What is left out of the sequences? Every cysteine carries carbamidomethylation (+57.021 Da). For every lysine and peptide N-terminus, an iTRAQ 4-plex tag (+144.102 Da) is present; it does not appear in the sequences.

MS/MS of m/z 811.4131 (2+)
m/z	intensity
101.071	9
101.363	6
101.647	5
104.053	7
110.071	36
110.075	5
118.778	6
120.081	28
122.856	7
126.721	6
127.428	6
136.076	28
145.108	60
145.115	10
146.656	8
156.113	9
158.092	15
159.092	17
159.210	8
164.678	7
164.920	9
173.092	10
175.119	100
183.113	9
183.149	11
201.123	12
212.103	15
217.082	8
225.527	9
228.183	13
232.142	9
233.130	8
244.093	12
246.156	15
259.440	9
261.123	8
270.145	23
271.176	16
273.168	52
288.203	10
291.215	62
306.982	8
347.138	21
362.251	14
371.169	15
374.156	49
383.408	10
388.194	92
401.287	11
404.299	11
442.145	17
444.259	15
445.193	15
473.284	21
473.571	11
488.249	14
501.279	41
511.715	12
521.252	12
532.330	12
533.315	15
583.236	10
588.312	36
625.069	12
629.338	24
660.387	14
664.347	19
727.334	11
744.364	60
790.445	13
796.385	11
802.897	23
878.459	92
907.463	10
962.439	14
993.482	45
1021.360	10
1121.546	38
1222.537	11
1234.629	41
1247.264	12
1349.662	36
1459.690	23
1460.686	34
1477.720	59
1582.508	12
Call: QDLQDMSQMILR 0.99
Formula: C64[13C]3H116N19[15N]O22S2
Precursor mass error: +1.9 ppm
Explained intensity: 50%
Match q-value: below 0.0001
Source protein: Protein-arginine deiminase type-2 (Padi2, Q08642)
Residues whose order the peaks leave open: M6-S7
Peak labels: y1 (175.119), b2 (388.194), y7 (878.459), whole tag (145.108), b5 (744.364), b1 (273.168), y8 (993.482), b3 (501.279), y10 (1234.629), y9 (1121.546), y11 (1349.662), b4 (629.338), p-17^2+ (802.897), a3 (473.284), internal MSQ (347.138), y2-17 (271.176), b2-17 (371.169), y1-17 (158.092), b7 (962.439), y5 (660.387), internal QD (244.093), y4 (532.330), b5-17 (727.334), y3 (401.287), y2 (288.203), Imm-Q (101.071), Imm-M (104.053)

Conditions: This sample is of Mus musculus origin. Experimental condition: material: sperm; itraq mix: Cmtm4 knockout and wild type. Protease used: trypsin. Measured on Q Exactive.